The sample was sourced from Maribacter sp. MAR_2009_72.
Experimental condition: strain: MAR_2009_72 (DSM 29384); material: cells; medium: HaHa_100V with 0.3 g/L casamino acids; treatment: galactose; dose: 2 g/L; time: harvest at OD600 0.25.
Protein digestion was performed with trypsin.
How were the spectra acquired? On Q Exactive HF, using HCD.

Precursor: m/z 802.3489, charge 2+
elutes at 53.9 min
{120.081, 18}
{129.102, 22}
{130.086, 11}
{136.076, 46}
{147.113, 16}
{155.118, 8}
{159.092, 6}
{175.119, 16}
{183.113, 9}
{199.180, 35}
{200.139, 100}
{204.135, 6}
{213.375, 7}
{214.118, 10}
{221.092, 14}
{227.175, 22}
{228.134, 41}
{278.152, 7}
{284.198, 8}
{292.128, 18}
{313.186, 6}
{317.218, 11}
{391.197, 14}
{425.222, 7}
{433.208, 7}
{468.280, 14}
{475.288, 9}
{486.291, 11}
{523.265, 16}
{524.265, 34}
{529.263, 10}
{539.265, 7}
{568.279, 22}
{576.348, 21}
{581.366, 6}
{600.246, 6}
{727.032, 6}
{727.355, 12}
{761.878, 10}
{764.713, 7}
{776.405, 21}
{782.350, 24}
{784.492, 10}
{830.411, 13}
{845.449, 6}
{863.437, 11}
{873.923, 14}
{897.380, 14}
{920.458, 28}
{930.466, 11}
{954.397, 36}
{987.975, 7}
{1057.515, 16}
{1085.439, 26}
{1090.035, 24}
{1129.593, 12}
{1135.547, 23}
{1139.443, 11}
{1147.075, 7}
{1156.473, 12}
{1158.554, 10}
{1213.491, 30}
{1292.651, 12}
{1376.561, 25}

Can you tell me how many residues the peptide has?
It contains 14 residues.

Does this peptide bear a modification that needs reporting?
Negative.

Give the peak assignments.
{"y1 +K": 147.113, "y2 +M": 278.152, "y3 +F": 425.222, "y4 +N": 539.265, "y6 +NE": 782.350, "y7 +D": 897.380, "y8 +G": 954.397, "y9 +M": 1085.439, "y10 +A": 1156.473, "y11 +G": 1213.491, "y12 +Y": 1376.561, "b2 +NI": 228.134, "b3 +Y": 391.197, "y1-H2O": 129.102, "y1-NH3": 130.086, "y10-NH3": 1139.443, "a2": 200.139, "int YG": 221.092, "int YGA": 292.128, "Imm-F": 120.081, "Imm-Y": 136.076}

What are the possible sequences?
  NIYGAMGDNENFMK (confidence 99%)
Likely co-fragmented peptide: ILGFDLSHGGHLTHGSPVNFSGR (3+, m/z 802.41): y1 175.119, b2 227.175, b3 284.198, y7 776.405, y8 863.437, y9 920.458, y10 1057.515